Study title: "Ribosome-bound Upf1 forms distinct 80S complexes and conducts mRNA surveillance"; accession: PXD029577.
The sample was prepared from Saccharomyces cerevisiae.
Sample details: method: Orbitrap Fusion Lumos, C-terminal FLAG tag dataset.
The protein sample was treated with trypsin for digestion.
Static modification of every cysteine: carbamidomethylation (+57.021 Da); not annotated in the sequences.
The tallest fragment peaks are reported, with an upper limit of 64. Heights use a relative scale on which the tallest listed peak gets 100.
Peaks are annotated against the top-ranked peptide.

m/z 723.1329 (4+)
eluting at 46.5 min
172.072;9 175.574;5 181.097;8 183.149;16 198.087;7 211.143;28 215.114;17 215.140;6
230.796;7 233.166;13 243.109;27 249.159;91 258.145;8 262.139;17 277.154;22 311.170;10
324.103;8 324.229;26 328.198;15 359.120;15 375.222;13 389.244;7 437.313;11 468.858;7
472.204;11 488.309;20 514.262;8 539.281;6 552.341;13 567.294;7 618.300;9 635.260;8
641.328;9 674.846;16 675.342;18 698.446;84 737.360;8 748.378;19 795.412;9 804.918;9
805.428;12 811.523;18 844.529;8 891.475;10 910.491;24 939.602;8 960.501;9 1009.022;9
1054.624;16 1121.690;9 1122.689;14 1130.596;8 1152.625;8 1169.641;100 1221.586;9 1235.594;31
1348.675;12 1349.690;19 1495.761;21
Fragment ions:
m/z 389.244: y3 +LEK
m/z 641.328: y5 +HD
m/z 891.475: y7 +HI
m/z 1235.594: y11
m/z 618.300: y11^2
m/z 1348.675: y12 +I
m/z 674.846: y12^2
m/z 1495.761: y13 +F
m/z 748.378: y13^2
m/z 804.918: y14^2 +I
m/z 960.501: y17^2 +TPI
m/z 172.072: b3 +GGG
m/z 243.109: b4 +A
m/z 514.262: b7 +ISA
m/z 258.145: y2-H2O
m/z 1009.022: y18-NH3^2
m/z 1130.596: y21-NH3^2
m/z 215.114: a4
m/z 324.229: int(PII)
m/z 675.342: y12^2 isotope
m/z 1349.690: y12 isotope
Putative IDs:
1. GGGAISAVAATNTPIIFIGTGEHIHDLEK - 90%
Modified residues: none
Molecular formula: C128H205N35O41
Monoisotopic mass: 2888.5032 Da
Mass error: -0.3 ppm
Bonds covered: 11 of 28
Source protein: Signal recognition particle subunit SRP54 (SRP54, P20424)
Location: 264-292
Observed mass: 2888.502 Da
Residues whose order the peaks leave open: I5-A7, V8-N12, T13-I15, G19-E22, H23-I24, H25-D26, L27-K29
Looks chimeric with: YIDDQIPILIDK [z=2] - y2 262.139, b2 277.154, y3 375.222, y4 488.309, y6 698.446, y7 811.523, y10 1169.641